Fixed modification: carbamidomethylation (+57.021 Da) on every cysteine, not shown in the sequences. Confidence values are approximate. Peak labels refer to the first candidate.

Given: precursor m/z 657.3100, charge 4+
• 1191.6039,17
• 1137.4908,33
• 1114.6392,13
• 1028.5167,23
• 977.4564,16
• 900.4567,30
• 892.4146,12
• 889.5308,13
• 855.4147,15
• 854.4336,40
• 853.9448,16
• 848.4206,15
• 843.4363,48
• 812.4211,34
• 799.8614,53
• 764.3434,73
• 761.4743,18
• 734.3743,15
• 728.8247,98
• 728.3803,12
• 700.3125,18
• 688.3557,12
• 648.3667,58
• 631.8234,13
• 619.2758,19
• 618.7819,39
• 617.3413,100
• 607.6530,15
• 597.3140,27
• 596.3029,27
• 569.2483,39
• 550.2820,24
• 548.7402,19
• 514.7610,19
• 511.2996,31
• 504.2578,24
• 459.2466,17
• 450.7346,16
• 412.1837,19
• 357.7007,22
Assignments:
* 597.3140 = y5
* 734.3743 = y6
* 848.4206 = y7
* 977.4564 = y8
* 1137.4908 = y9
* 569.2483 = y9^2
* 618.7819 = y10^2
* 700.3125 = y11^2
* 728.8247 = y12^2
* 764.3434 = y13^2
* 799.8614 = y14^2
* 504.2578 = b4
* 617.3413 = b5
* 357.7007 = b6^2
* 843.4363 = b7
* 900.4567 = b8
* 450.7346 = b8^2
* 1028.5167 = b9
* 514.7610 = b9^2
* 550.2820 = b10^2
* 412.1837 = int PEGQ
Best candidate: FRAELPEGQAAGYVCENHGAFFR [99%]
Modified residues: only the fixed ones; Calculated monoisotopic mass: 2625.2183 Da; Precursor error: -2.8 ppm; Matched intensity: 65%; Bonds covered: 15 of 22; Protein match: Homogentisate 1,2-dioxygenase (hmgA, Q1D8L9); Protein positions: 192-214; Species: Myxococcus xanthus; Measured neutral mass: 2625.211 Da; Residues whose order the peaks leave open: F1-E4, G19-R23

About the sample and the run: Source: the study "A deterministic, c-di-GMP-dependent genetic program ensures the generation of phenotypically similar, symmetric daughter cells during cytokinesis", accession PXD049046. Organism: Myxococcus xanthus. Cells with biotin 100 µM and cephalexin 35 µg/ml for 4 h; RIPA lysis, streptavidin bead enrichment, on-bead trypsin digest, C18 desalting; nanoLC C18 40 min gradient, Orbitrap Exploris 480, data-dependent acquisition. Recorded for this sample: material: cells; treatment: biotin 100 µM and cephalexin 35 µg/ml; time: 4 h; medium: 1% CTT liquid medium; extract: streptavidin enrichment of biotinylated proteins, on-bead tryptic digest. The sample was digested using trypsin. Fragmentation was carried out by HCD, with Orbitrap Exploris 480 as the instrument.